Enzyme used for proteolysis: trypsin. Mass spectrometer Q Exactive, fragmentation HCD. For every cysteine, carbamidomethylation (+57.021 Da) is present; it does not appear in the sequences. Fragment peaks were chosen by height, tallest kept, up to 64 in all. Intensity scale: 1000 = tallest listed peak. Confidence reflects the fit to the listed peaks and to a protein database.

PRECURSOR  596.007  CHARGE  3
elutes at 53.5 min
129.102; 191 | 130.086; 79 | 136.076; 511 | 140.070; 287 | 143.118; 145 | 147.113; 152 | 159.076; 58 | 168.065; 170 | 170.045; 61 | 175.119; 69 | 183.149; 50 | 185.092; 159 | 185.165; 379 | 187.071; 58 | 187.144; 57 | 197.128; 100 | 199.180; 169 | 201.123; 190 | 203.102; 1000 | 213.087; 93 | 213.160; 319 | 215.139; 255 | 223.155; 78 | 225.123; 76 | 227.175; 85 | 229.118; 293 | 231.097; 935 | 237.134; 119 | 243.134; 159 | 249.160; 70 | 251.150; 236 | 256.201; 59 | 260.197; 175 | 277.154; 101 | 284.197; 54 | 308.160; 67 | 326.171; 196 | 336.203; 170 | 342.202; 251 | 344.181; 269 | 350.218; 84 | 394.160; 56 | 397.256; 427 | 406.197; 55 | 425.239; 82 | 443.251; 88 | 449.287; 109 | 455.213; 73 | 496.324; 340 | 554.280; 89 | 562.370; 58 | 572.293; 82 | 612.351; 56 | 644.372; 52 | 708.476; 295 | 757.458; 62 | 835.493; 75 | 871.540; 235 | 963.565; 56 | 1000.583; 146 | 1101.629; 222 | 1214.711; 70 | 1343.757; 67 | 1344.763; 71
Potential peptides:
* TELVELTEYLVVHLK (secure)
Modifications: none; Molecular formula: C83H136N18O25; Explained intensity: 82%; Bonds covered: 12 of 14; Observed mass: 1784.999 Da; Order not shown by the fragments: T1-E2, L10-V11
What each peak is: 129.102 [y1-H2O]; 130.086 [y1-NH3]; 136.076 [imm(Y)]; 147.113 [y1]; 185.165 [internal-LV-CO]; 187.144 [internal-LT-CO]; 197.128 [internal-LT-H2O]; 201.123 [internal-VE-CO]; 203.102 [a2]; 213.087 [b2-H2O]; 213.160 [internal-LV]; 215.139 [internal-LT]; 223.155 [internal-HL-CO]; 225.123 [internal-EL-H2O]; 229.118 [internal-VE]; 231.097 [b2]; 237.134 [internal-VH]; 243.134 [internal-EL]; 249.160 [internal-YL-CO]; 251.150 [internal-HL]; 260.197 [y2]; 277.154 [internal-YL]; 326.171 [b3-H2O]; 336.203 [internal-VVH]; 342.202 [internal-ELV]; 344.181 [b3]; 350.218 [internal-VHL]; 394.160 [internal-TEY]; 397.256 [y3]; 406.197 [internal-EYL]; 425.239 [b4-H2O]; 443.251 [b4]; 449.287 [internal-LVVH]; 496.324 [y4]; 554.280 [b5-H2O]; 572.293 [b5]; 708.476 [y6]; 871.540 [y7]; 1000.583 [y8]; 1101.629 [y9]; 1214.711 [y10]; 1343.757 [y11]; 1344.763 [y11 isotope]